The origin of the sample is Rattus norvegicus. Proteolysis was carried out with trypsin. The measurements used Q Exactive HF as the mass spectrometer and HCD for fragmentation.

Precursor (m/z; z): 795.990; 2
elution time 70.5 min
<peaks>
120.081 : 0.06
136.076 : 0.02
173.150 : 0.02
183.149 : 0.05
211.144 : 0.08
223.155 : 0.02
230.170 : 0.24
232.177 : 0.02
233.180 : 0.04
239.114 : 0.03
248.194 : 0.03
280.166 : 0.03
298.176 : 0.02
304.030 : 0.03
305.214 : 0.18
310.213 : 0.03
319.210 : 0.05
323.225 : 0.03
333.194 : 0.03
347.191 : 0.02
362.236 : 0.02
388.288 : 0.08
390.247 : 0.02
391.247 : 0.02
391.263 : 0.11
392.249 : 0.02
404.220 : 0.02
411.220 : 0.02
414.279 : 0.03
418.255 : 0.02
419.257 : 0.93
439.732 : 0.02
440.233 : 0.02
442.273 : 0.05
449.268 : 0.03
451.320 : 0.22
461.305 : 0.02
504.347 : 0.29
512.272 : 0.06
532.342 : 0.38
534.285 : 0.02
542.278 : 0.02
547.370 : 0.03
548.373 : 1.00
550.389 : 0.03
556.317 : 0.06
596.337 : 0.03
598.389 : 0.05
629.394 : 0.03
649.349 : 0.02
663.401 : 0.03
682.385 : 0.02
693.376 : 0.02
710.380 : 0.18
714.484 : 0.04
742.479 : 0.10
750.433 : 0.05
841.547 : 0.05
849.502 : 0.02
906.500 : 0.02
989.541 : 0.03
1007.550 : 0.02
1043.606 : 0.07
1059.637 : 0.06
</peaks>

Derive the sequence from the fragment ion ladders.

A precursor at m/z 795.990 with charge 2+ means a neutral mass of 1589.965 Da.

y ladder from the C-terminus, baseline water + proton = 19.018:
y1 451.320: +432.302 = K(+304.21)
y2 548.373: +97.053 = P
y3 663.401: +115.028 = D
y4 750.433: +87.032 = S
y5 849.502: +99.069 = V
y7 1059.637: +210.135 = a gap consistent with L/I + P
From the end of the y ladder to the whole peptide (MH+): 531.34 = a gap consistent with A + R, or L/I + N, or Q + V, after taking off the terminal +304.21

b series from the N-terminal end, starting value H+ (1.007):
b1 419.257: +418.250 = N with the terminal +304.21
b2 532.342: +113.085 = L/I
b3 629.394: +97.052 = P
b4 742.479: +113.085 = L/I
b5 841.547: +99.068 = V
b7 1043.606: +202.059 = a gap consistent with A + M, or D + S
From the final b ion to the whole peptide (MH+ minus water): 529.36 = a gap consistent with K(+304.21) + P

For the matched peptide, (+304.21)-NIPLVSDPK(+304.21), the calculated mass is 1589.964 Da. The masses do not tell L from I, so that choice is not read from the ladders.

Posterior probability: 99%
Fragment matches:
- internal IP-CO, 183.149
- internal IP, 211.144
- intact tag, 305.214
- internal PLV, 310.213
- a1, 391.263
- b1, 419.257
- y1, 451.320
- a2, 504.347
- internal PLVSD, 512.272
- b2, 532.342
- y2, 548.373
- b3, 629.394
- y3, 663.401
- a4, 714.484
- b4, 742.479
- y4, 750.433
- b5, 841.547
- y5, 849.502
- b7, 1043.606
- y7, 1059.637